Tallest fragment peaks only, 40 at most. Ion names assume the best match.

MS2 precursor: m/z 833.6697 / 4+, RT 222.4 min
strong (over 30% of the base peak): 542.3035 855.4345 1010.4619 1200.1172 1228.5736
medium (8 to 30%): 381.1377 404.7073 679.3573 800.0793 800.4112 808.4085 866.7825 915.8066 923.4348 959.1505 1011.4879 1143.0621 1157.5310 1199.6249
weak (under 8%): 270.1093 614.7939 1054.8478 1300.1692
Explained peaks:
| m/z | ion |
|---|---|
| 542.3035 | y6 |
| 1228.5736 | y12 |
| 1010.4619 | y10 |
| 1200.1172 | y23(2+) M+1 |
| 855.4345 | y17(2+) |
| 1157.5310 | y11 |
| 866.7825 | y25(3+) |
| 800.4112 | y23(3+) M+1 |
| 915.8066 | y26(3+) |
| 1199.6249 | y23(2+) |
| 1143.0621 | y22(2+) |
| 923.4348 | y9 |
| 800.0793 | y23(3+) |
| 808.4085 | y8 |
| 679.3573 | y7 |
| 404.7073 | y8(2+) |
| 614.7939 | y12(2+) |
Ranking: {"AVEGTEFSILNDAFKGPTLIAFSN(deam)EHPGAAAR": "90%"}
Chemical formula: C149H227N39O48; Precursor mass error: -0.7 ppm; Backbone bonds with an ion: 12 of 31; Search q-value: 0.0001; Species: Pseudomonas putida; Observed mass: 3330.650 Da; Order not shown by the fragments: A1-E6, S8-I9, N11-K15, G16-I20, P27-R32

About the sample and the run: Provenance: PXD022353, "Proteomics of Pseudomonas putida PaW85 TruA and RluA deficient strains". Sample: Pseudomonas putida KT2440. Cells grown in M9 glucose + casamino acids to mid-log (OD580 ~1.0); whole-cell proteome trypsin digested; label-free LC-MS/MS on Agilent 1200 nanoLC with LTQ Orbitrap XL; MaxQuant/Perseus quantification. The sample: strain: PaW85 (KT2440 isogenic); material: whole cells; genotype: wild type; medium: M9 glucose + casamino acids; time: mid-log phase. The enzyme used for digestion was trypsin. Spectrometer: LTQ Orbitrap XL.